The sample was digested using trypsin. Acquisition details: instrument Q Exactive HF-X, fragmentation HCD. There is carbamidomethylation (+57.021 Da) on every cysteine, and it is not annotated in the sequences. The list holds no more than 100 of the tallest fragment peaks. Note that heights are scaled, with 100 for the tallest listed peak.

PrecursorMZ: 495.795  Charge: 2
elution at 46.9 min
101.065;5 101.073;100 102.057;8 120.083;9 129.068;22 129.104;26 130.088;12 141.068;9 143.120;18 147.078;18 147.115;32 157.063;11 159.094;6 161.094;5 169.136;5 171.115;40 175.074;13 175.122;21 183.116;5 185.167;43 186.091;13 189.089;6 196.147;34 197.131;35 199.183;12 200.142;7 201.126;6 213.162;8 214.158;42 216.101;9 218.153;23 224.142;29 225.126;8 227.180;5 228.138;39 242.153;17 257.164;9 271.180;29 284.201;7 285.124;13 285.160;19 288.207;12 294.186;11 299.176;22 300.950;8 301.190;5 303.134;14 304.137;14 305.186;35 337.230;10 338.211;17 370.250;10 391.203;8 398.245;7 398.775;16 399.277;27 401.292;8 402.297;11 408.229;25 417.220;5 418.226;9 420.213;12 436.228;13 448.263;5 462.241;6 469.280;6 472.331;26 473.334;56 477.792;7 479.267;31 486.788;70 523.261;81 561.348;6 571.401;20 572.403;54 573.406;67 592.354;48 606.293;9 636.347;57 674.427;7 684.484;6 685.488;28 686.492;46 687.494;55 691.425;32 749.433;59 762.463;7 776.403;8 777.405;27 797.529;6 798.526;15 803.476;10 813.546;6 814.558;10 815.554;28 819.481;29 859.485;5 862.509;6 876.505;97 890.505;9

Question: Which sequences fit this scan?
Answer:
#1 QLLLSMSAK (confidence 99%)

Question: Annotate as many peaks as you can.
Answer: 101.073 a1, 129.104 y1-H2O, 130.088 y1-NH3, 147.115 y1, 200.142 y2-H2O, 201.126 y2-NH3, 214.158 a2, 218.153 y2, 224.142 b2-H2O, 225.126 b2-NH3, 242.153 b2, 305.186 y3, 337.230 b3-H2O, 338.211 b3-NH3, 436.228 y4, 486.788 precursor-H2O++, 523.261 y5, 636.347 y6, 749.433 y7
Another precursor seems to contribute: IGGAVLANFK (2+), giving 171.115 b2, 228.138 b3, 294.186 y2, 299.176 b4, 398.245 b5, 408.229 y3, 479.267 y4, 592.354 y5, 691.425 y6, 762.463 y7, 819.481 y8, 876.505 y9